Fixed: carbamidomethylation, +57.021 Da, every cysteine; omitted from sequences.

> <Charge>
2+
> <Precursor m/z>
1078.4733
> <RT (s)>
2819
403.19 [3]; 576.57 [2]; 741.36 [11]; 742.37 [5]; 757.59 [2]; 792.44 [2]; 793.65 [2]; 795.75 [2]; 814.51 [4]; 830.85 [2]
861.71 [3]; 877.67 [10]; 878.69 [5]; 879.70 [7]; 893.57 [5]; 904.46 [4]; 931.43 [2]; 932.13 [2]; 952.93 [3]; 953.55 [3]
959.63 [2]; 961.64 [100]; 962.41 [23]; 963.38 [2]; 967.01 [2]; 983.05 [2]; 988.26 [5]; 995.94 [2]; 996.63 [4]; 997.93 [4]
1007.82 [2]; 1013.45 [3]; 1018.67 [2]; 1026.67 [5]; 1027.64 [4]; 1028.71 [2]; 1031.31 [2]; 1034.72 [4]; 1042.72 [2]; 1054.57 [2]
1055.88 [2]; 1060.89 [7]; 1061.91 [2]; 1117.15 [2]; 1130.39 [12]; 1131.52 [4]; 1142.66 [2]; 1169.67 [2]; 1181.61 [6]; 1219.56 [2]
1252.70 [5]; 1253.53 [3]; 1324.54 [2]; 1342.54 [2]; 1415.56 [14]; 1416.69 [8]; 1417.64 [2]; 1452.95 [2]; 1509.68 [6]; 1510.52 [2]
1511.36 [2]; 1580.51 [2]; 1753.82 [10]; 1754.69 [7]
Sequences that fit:
1) YAPAPFGQGHPEYPFSDEF [99%]
Mods: none
Molecular formula: C103H130N22O30
Monoisotopic mass: 2154.9323 Da
Error: -0.1 ppm
Explained intensity: 60%
Bonds covered: 7 of 18
Organism: Rattus norvegicus
Observed mass: 2154.932 Da
Order not fixed by the main ion series: Y1-A2, P3-A4, P5-F6, G7-Q8, G9-H10, P11-E12, P14-F19
Assignments: b4 = 403.19; y6 = 741.36; y6 iso1 = 742.37; b8-H2O = 814.51; y15++ = 877.67; y7 = 904.46; y17++ = 961.64; b10 = 1026.67; y9 = 1130.39; y9 iso1 = 1131.52; b12 = 1252.70; b12 iso1 = 1253.53; y11 = 1324.54; b13 = 1415.56; b13 iso1 = 1416.69; y13 = 1509.68; y13 iso1 = 1510.52; y15 = 1753.82; y15 iso1 = 1754.69

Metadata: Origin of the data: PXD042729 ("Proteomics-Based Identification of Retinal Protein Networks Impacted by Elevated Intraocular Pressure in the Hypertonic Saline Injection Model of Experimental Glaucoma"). The sample was sourced from Rattus norvegicus. The study asks how elevated intraocular pressure changes the retina proteome in a rat model of glaucoma. Ocular hypertension was induced in male retired breeder Brown Norway rats by hypertonic saline injection into an episcleral vein, and retinae were collected three weeks later. These were compared with normotensive control retinae by label-free shotgun proteomics, with selected proteins verified by targeted PRM. Peptides were produced with trypsin as the protease. MS used: LTQ Orbitrap Velos. Expect fragment mass errors of up to 0.5 m/z.